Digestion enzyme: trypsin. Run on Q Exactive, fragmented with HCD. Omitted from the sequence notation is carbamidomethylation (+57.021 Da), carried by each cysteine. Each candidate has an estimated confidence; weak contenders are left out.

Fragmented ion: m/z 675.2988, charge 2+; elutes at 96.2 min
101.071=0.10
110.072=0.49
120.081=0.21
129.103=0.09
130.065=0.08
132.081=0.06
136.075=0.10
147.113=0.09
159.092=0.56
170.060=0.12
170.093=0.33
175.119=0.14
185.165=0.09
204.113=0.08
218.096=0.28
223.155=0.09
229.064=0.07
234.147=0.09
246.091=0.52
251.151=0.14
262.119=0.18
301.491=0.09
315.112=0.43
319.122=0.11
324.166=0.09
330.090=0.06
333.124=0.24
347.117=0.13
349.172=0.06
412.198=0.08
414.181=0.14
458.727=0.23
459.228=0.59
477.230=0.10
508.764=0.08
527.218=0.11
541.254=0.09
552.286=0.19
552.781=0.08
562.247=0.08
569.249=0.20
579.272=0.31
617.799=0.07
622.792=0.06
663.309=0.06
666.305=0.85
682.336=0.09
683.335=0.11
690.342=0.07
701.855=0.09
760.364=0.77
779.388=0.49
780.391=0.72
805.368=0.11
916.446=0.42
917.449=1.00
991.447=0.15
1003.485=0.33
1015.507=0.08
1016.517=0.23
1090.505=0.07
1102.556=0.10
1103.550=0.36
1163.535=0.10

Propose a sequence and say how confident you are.
1. WCGSVPWQDSK - 0.98

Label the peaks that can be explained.
- 101.071: immonium Q
- 129.103: y1-H2O
- 147.113: y1
- 159.092: immonium W
- 234.147: y2
- 319.122: a2
- 347.117: b2
- 349.172: y3
- 412.198: int PWQ
- 477.230: y4
- 663.309: y5
- 760.364: y6
- 1003.485: y9
Probably co-isolated: NMSVHLSPCFR (2+), giving y1 175.119, b2 246.091, b3 333.124, b5 569.249, y4 579.272, y5 666.305, b6 682.336, y6 779.388, y7 916.446